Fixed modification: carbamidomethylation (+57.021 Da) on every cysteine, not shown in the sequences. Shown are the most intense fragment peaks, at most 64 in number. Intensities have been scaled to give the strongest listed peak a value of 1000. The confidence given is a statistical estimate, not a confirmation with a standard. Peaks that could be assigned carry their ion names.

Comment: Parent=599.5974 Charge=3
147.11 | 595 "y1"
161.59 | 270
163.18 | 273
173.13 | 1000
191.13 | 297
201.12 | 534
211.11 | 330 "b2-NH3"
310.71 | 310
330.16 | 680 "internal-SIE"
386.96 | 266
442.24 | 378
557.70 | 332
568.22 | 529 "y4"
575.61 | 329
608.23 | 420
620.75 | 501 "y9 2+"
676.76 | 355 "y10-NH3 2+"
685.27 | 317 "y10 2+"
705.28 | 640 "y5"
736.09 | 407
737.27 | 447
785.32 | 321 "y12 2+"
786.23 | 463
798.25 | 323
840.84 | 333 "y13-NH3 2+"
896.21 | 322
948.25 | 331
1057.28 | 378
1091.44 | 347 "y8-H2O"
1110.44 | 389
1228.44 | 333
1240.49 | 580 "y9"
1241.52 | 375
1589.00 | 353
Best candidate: VQSIEMEQFHCCTK
How sure: 90%
Could also be: -
Monoisotopic mass: 1795.7692 Da | Intensity explained: 39% | Backbone bonds with an ion: 6 of 13 | Source protein: Asparagine synthetase [glutamine-hydrolyzing] (ASNS, A0A671WEI7) | Position in protein: 196-209 | Protein's organism: Sparus aurata | Precursor neutral mass: 1795.770 Da | Stretches of unproven order: V1-Q2, S3-I4, M6-F9, C11-T13

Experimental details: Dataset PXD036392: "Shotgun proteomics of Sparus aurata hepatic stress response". Sample: Sparus aurata. Conditions of this sample: material: liver; trial: net handling; time: 45 days. Proteins were proteolysed with trypsin. Measurements were performed with Q Exactive as the instrument.